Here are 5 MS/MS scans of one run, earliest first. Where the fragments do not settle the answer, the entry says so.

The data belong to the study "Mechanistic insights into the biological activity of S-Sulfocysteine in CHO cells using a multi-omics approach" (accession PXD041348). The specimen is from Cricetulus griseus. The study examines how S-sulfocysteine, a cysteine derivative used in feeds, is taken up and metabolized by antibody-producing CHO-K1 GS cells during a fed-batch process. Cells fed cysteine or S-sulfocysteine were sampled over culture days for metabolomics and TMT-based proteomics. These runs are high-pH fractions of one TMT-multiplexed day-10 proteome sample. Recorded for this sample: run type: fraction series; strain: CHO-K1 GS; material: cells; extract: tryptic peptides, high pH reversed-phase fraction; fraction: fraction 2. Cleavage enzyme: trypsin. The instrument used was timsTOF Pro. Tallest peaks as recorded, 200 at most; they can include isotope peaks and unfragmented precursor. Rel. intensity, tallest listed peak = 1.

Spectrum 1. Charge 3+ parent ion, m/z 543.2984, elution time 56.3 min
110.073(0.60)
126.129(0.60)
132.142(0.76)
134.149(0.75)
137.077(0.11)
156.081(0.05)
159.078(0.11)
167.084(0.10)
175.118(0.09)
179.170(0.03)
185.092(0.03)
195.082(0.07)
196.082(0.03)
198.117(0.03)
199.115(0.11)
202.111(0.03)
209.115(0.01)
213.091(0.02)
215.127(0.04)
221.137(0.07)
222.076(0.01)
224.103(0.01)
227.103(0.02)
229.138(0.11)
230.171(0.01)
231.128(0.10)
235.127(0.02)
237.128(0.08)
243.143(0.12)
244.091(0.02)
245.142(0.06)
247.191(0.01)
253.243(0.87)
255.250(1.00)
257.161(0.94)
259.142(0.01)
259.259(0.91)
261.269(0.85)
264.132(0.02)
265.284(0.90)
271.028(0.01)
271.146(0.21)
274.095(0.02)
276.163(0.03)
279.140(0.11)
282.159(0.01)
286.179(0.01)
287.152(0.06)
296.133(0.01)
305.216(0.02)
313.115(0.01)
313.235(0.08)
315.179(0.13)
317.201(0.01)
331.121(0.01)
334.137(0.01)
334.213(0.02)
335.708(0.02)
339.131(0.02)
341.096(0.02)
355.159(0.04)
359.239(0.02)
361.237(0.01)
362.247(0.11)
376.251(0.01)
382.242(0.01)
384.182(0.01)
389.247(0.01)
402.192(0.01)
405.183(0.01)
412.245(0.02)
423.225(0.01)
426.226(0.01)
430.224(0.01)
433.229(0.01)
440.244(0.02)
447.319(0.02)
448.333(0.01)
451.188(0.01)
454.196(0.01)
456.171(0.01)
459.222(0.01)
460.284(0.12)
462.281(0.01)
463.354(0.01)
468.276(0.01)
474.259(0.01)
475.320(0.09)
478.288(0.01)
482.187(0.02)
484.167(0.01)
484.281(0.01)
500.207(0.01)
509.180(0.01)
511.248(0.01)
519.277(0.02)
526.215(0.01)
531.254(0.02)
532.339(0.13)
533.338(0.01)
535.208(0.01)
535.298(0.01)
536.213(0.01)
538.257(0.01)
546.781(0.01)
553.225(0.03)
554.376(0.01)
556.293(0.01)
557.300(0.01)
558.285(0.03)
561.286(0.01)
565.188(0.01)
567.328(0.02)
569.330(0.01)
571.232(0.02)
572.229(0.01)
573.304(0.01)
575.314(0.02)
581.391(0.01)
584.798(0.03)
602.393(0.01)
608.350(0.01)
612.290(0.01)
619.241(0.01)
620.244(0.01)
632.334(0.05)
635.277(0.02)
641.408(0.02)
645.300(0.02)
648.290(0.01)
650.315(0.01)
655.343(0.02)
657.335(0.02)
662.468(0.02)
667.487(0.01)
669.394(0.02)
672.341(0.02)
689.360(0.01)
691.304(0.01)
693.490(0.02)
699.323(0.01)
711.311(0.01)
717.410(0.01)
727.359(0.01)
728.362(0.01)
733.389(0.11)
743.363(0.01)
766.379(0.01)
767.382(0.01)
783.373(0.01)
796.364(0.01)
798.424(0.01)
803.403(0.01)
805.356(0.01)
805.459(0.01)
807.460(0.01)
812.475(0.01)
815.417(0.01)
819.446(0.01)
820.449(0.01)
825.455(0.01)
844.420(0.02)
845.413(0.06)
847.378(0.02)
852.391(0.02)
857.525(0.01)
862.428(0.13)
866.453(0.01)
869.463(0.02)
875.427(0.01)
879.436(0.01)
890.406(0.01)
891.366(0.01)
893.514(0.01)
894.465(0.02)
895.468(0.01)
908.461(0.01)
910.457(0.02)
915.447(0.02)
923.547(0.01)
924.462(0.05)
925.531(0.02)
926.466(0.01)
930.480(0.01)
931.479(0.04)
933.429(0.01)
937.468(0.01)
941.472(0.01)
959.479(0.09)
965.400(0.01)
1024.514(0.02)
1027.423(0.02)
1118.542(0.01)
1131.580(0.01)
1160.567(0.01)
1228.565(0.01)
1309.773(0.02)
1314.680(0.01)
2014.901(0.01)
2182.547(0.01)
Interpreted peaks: y1 +R 175.118 | y2 +T 276.163 | y3 +I 389.247 | y4 +A 460.284 | y5 +D 575.314 | y6 +G 632.334 | y7 +T 733.389 | y8 +E 862.428 | y9 +P 959.479 | b2 +[+304.2071]-GL 475.320 | b3 +G 532.339 | b4 +H 669.394 | b9(2+) 584.798 | y2-17 259.142 | y5-17 558.285 | y8-18 844.420 | y8-17 845.413 | y9-18 941.472 | a2 447.319 | H immonium 110.073 | intact tag 305.216 | tag reporter 126.129 | tag reporter 132.142 | tag reporter 134.149 | b3 iso1 533.338
Top hit: [+304.2071]-GLGHPETGDAITR
Conf.: 98%
Elemental formula: C63[13C]7H115N19[15N]2O23; Monoisotopic mass: 1626.8650 Da; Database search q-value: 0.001; Observed mass: 1626.873 Da; Termini: one end was not made by the enzyme; Order taken from the database: G1-L2

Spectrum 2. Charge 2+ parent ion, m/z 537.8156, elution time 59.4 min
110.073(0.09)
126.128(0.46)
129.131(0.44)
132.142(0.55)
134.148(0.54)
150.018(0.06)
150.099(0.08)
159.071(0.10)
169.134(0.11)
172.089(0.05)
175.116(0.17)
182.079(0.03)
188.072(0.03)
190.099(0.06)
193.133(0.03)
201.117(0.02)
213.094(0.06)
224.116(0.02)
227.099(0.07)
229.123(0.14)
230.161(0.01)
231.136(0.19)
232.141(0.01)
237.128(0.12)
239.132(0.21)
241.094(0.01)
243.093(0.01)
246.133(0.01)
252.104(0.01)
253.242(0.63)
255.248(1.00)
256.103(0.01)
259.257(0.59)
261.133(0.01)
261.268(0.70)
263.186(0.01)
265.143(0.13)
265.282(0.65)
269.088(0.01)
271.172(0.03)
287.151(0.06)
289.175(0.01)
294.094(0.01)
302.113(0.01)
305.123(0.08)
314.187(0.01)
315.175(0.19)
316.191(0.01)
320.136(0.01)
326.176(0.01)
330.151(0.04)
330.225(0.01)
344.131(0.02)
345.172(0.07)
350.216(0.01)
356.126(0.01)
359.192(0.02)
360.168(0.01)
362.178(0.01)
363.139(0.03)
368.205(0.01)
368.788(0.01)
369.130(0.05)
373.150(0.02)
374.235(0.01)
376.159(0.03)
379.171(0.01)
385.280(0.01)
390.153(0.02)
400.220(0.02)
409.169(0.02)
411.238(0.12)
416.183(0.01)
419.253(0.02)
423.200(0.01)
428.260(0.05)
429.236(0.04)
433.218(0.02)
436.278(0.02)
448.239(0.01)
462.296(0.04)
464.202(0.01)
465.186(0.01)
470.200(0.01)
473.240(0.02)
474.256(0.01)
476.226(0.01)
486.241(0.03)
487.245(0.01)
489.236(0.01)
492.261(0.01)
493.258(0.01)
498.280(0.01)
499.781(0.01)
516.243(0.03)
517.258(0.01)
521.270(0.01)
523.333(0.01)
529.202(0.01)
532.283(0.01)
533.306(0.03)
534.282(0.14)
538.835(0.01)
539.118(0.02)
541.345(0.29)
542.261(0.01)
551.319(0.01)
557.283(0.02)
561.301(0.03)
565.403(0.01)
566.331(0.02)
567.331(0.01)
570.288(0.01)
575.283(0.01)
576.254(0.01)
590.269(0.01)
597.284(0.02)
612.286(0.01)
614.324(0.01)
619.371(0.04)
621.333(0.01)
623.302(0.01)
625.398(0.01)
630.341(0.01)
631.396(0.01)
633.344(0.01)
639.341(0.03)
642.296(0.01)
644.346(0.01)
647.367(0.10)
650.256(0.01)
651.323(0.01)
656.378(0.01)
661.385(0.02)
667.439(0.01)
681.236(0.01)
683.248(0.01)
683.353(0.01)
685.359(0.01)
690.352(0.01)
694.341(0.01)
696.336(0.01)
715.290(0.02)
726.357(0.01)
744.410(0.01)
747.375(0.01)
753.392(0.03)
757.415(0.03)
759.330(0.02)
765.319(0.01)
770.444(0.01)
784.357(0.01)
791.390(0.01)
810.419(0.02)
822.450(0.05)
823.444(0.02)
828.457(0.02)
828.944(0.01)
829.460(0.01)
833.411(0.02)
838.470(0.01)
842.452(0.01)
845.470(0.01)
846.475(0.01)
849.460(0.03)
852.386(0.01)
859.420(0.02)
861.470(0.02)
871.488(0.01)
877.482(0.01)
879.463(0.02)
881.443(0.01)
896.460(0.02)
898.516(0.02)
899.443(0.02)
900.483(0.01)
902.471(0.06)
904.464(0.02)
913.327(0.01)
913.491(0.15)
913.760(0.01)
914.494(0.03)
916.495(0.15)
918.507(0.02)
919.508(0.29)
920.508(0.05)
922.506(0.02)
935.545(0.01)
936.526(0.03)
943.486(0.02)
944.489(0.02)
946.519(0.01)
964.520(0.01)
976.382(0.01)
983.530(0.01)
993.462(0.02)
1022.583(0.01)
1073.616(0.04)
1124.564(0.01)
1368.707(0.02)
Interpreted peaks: none made
Top hit: unassigned
Observed mass: 1073.617 Da

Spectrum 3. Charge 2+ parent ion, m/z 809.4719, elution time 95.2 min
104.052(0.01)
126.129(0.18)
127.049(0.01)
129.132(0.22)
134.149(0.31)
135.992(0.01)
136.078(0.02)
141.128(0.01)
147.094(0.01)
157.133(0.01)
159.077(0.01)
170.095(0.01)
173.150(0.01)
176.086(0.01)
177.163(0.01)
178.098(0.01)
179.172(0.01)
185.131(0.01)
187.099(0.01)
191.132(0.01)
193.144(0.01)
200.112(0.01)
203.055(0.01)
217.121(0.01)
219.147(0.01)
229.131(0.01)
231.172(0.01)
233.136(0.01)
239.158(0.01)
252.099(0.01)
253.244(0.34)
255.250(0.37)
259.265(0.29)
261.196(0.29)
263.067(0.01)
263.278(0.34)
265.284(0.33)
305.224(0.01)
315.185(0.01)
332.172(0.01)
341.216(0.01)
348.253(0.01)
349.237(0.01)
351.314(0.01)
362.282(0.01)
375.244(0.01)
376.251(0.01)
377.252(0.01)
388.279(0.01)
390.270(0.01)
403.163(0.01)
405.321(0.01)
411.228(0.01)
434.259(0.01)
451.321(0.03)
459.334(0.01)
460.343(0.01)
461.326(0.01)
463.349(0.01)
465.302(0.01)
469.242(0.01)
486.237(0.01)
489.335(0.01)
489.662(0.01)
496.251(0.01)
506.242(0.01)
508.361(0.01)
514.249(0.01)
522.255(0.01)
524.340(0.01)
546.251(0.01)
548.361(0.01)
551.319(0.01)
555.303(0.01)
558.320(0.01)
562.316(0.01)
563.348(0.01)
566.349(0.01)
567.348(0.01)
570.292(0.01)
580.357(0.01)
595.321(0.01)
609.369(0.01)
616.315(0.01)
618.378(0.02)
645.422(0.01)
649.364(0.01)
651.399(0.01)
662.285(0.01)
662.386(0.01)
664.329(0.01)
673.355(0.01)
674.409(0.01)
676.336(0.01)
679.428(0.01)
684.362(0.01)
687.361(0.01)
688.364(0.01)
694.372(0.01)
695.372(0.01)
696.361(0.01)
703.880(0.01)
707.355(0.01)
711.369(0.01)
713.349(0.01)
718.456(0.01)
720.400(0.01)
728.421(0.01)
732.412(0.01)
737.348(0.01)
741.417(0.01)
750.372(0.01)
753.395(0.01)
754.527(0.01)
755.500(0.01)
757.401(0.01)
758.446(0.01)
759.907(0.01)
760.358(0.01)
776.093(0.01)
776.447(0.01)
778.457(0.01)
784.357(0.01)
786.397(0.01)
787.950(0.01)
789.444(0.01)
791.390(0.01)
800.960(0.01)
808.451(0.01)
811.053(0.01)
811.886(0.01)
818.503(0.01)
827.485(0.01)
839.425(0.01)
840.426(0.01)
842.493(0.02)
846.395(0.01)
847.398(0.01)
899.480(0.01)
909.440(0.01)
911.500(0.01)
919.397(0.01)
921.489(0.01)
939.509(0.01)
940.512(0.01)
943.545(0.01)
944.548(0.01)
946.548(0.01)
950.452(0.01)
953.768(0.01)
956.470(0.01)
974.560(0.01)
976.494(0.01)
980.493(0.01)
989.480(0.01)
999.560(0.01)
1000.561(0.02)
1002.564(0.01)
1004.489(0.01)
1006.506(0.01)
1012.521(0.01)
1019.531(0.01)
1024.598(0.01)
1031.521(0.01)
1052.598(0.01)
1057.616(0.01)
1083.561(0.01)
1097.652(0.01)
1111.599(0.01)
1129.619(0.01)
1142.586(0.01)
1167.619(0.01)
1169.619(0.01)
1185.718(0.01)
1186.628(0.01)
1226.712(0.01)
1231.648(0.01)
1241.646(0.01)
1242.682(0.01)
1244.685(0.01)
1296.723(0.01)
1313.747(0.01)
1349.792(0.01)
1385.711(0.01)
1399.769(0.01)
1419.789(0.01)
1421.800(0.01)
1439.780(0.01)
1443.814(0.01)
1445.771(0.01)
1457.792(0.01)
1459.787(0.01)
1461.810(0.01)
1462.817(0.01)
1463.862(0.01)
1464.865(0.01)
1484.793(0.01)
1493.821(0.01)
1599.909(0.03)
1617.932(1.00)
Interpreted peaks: y1 +K[+304.2071] 451.321 | y2 +D 566.349 | y3 +I 679.428 | y4 +Y 842.493 | y5 +T 943.545 | y6 +G 1000.561 | y8 +IE 1242.682 | b1 +[+304.2071]-A 376.251 | b2 +I 489.335 | b3 +E 618.378 | b5 +GT 776.447 | b6 +Y 939.509 | b7 +I 1052.598 | b8 +D 1167.619 | y7-18 1111.599 | a1 348.253 | a7 1024.598 | precursor-17(2+) 800.960 | precursor 1617.932 | Y immonium 136.078 | tag reporter 126.129 | tag reporter 129.132 | tag reporter 134.149 | b1 iso1 377.252 | y2 iso1 567.348 | b6 iso1 940.512 | y5 iso1 944.548
Top hit: [+304.2071]-AIEGTYIDK[+304.2071]
Conf.: 90%
Elemental formula: C61[13C]14H122N12[15N]4O22; Monoisotopic mass: 1616.9271 Da; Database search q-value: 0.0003; Observed mass: 1616.929 Da; Termini: one end was not made by the enzyme; Order taken from the database: none

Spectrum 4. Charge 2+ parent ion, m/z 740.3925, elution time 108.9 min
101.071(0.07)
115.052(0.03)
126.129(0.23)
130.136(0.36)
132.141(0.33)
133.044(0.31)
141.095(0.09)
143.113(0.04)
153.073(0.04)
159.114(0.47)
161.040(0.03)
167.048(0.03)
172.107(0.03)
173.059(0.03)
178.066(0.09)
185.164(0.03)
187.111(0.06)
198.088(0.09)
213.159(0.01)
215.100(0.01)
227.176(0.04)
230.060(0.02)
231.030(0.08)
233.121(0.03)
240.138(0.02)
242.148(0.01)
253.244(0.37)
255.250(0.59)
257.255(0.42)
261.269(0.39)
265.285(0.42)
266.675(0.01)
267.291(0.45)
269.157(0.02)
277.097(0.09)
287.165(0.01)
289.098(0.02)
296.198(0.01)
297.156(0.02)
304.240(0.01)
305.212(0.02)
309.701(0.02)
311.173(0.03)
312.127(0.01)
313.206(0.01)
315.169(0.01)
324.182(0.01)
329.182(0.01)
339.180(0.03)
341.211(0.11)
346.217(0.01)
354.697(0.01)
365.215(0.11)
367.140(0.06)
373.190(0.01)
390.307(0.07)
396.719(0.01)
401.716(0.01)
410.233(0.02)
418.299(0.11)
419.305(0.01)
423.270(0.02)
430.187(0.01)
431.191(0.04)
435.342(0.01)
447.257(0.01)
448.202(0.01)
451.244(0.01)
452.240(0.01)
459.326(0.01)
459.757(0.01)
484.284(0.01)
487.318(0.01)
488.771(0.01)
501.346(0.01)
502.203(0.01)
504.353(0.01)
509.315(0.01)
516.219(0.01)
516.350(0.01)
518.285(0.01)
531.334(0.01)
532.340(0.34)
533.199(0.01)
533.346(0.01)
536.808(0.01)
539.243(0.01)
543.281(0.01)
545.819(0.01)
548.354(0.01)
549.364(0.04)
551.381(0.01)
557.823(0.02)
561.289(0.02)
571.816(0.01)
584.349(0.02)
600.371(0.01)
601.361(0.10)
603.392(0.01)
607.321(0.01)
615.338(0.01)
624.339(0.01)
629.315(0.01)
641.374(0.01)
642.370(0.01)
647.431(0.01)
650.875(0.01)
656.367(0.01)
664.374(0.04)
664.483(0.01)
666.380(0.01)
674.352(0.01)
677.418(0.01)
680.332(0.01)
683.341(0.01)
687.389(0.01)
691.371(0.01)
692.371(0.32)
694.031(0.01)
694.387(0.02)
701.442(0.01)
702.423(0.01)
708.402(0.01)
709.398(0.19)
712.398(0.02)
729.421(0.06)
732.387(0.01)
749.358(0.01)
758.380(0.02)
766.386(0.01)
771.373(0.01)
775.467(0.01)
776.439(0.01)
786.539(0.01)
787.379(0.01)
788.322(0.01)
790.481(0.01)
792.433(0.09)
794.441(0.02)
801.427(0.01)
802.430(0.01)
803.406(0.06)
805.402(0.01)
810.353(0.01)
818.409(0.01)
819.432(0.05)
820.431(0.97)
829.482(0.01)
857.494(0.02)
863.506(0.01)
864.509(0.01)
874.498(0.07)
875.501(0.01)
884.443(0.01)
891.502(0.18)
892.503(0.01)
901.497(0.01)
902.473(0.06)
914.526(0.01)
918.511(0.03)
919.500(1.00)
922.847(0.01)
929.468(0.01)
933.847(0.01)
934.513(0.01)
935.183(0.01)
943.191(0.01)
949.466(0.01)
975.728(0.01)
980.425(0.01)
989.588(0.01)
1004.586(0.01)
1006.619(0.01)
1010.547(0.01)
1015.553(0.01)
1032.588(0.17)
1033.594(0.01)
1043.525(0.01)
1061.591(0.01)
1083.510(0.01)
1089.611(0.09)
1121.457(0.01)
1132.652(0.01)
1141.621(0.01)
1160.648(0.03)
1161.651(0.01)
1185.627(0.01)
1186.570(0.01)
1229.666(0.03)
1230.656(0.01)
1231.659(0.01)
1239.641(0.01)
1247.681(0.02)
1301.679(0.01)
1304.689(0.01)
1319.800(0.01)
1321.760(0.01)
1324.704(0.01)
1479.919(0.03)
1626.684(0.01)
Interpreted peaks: y5 448.202 | y6 +I 561.289 | b1 +[+304.2071]-L 418.299 | b2 +N 532.340 | b3 +C[+57.0215] 692.371 | b4 +Q 820.431 | b5 +V 919.500 | b6 +I 1032.588 | b7 +G 1089.611 | b8 +A 1160.648 | b9 +S 1247.681 | y2-18 215.100 | y5-18 430.187 | y6-18 543.281 | b3-18 674.352 | b4-17 803.406 | b5-18 901.497 | b5-17 902.473 | b6-17 1015.553 | b9-18 1229.666 | a1 390.307 | a2 504.353 | a3 664.374 | a4 792.433 | a5 891.502 | a6 1004.586 | a8 1132.652 | internal-IGA 242.148 | internal-GASV 315.169 | internal-IGAS 329.182 | Q immonium 101.071 | C(cam) immonium 133.044 | tag reporter 126.129 | tag reporter 130.136 | tag reporter 132.141 | b1 iso1 419.305 | b2 iso1 533.346 | a5 iso1 892.503 | b6 iso1 1033.594 | b8 iso1 1161.651
Top hit: [+304.2071]-LNC[+57.0215]QVIGASVD
Conf.: 99%
Elemental formula: C56[13C]7H107N15[15N]2O21S; Monoisotopic mass: 1478.7724 Da; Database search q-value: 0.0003; Observed mass: 1478.770 Da; Termini: one end was not made by the enzyme; Order taken from the database: V10-D11

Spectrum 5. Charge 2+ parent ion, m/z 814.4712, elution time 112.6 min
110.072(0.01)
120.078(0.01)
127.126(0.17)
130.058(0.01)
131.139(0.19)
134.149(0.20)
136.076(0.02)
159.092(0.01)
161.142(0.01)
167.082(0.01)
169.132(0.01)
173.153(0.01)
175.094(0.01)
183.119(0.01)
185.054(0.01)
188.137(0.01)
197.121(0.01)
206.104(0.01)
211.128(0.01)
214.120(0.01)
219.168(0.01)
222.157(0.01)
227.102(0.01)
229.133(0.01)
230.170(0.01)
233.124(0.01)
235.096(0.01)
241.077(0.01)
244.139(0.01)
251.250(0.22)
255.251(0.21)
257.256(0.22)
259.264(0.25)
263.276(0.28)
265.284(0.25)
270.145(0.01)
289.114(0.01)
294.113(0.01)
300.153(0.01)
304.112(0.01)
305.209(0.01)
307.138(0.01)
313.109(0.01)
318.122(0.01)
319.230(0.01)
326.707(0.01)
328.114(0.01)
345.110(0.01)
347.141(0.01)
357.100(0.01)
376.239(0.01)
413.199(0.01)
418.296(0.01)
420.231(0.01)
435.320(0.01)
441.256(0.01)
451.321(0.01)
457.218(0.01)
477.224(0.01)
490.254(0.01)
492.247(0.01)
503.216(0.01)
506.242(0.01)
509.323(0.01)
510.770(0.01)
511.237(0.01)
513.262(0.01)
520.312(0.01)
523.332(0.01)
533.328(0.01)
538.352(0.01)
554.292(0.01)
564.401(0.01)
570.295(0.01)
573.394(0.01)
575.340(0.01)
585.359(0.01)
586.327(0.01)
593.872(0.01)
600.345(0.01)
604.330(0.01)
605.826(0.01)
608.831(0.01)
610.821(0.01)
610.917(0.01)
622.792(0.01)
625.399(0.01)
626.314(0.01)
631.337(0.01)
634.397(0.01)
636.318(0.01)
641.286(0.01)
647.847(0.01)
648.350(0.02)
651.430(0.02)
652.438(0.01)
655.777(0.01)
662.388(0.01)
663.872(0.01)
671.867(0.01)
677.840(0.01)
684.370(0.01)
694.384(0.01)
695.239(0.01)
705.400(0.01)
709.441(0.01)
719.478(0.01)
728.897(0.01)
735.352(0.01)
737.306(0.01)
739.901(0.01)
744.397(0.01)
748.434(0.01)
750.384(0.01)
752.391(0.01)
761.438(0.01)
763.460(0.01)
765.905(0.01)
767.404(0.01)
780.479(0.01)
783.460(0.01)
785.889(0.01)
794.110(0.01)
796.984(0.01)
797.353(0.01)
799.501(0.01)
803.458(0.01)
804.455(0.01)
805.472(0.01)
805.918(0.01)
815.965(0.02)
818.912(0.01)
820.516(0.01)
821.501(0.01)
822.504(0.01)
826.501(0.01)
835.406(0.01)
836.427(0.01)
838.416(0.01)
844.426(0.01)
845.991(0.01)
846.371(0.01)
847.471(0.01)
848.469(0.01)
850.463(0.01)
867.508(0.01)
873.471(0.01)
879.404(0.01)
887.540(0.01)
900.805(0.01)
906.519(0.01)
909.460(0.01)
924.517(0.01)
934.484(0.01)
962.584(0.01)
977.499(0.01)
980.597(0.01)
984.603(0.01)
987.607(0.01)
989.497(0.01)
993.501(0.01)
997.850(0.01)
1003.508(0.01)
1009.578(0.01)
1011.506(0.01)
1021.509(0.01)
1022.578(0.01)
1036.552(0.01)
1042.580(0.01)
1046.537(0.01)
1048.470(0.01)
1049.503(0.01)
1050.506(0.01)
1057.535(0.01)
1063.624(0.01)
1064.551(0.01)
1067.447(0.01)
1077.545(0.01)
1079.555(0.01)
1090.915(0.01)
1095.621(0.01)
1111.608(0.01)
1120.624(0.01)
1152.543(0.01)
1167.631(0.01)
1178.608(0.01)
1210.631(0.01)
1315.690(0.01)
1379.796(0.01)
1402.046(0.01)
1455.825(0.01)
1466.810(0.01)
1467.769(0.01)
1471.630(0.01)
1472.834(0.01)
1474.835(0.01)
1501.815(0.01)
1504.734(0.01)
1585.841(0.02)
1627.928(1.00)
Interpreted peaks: y1 +K[+304.2071] 451.321 | y2 +I 564.401 | y3 +S 651.430 | y4 +E 780.479 | y5 +S 867.508 | y6 +I 980.597 | y7 +D 1095.621 | y8 +D 1210.631 | y8(2+) 605.826 | b1 +[+304.2071]-L 418.296 | b2 +D 533.328 | b3 +D 648.350 | b4 +I 761.438 | b5 +S 848.469 | b6 +E 977.499 | b7 +S 1064.551 | y3-17 634.397 | y4-17 763.460 | y6-18 962.584 | b7-18 1046.537 | a7 1036.552 | precursor-18(2+) 805.472 | tag reporter 127.126 | tag reporter 131.139 | tag reporter 134.149 | y3 iso1 652.438
Top hit: [+304.2071]-LDDISESIK[+304.2071]
Conf.: 85%
Close rivals: other (15%)
Elemental formula: C59[13C]14H124N12[15N]4O24; Monoisotopic mass: 1626.9325 Da; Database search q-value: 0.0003; Observed mass: 1626.928 Da; Termini: one end was not made by the enzyme; Order taken from the database: none